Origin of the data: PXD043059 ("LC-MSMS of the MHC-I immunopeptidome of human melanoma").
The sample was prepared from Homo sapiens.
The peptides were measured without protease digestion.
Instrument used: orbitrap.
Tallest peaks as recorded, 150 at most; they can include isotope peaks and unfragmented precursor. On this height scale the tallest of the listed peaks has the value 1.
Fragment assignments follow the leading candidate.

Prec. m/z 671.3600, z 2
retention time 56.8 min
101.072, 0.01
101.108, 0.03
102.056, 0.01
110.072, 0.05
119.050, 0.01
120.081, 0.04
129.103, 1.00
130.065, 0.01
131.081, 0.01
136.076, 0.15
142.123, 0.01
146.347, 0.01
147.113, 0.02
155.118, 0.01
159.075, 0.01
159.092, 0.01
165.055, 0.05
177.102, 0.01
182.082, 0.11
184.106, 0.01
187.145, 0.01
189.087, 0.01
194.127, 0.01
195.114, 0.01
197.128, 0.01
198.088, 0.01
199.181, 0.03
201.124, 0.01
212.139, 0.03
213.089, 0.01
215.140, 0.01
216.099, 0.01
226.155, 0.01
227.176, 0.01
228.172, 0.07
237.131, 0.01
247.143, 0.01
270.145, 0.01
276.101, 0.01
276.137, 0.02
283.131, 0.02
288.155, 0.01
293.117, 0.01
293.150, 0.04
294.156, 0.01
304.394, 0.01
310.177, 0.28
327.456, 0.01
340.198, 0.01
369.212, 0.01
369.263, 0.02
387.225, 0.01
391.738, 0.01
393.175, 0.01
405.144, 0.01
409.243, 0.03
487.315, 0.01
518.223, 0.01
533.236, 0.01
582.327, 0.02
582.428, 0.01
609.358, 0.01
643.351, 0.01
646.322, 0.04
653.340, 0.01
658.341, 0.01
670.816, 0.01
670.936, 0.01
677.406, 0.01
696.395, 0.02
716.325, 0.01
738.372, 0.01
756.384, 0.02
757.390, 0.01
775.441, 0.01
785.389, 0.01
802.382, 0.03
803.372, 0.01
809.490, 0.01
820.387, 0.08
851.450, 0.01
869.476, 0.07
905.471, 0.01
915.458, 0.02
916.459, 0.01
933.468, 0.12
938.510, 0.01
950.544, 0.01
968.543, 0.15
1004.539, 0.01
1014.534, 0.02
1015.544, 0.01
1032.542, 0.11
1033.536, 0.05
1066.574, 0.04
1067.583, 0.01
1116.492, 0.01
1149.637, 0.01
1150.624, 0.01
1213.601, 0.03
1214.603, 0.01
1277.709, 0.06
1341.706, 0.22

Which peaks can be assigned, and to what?
310.18 is y2 | 1341.71 is prec | 136.08 is imm Y | 968.54 is b9-CH4SO | 933.47 is b8 | 1032.54 is b9 | 182.08 is y1 | 820.39 is b7 | 869.48 is b8-CH4SO | 293.15 is y2-NH3 | 1066.57 is y9 | 646.32 is b5 | 212.14 is b2-CH4SO | 802.38 is b7-H2O | 101.11 is a1 | 1213.60 is y10 | 409.24 is y3 | 276.14 is b2 | 756.38 is b7-CH4SO | 915.46 is b8-H2O | 582.33 is b5-CH4SO | 1014.53 is b9-H2O | 696.40 is y6 | 905.47 is a8 | 803.37 is b7-NH3 | 1004.54 is a9 | 405.14 is internal M(+15.99)QE | 387.23 is internal SSLV | 270.15 is internal ISS-H2O | 102.06 is imm E | 288.16 is internal ISS | 809.49 is y7 | 101.07 is imm Q | 340.20 is b3-CH4SO | 609.36 is y5 | 938.51 is y8 | 716.33 is b6-NH3 | 533.24 is b4 | 757.39 is b7-CH4SO isotope | 916.46 is b8-H2O isotope | 1015.54 is b9-H2O isotope | 1214.60 is y10 isotope | 294.16 is y2-NH3 isotope | 1067.58 is y9 isotope

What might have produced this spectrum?
KM(+15.99)QEISSLVKY 0.99

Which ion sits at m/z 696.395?
Ion y6 is the peak at m/z 696.395: the last 6 residues (SSLVKY), charge 1+.

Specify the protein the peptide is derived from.
Serine-protein kinase ATM (ATM, Q13315), residues 93 to 103.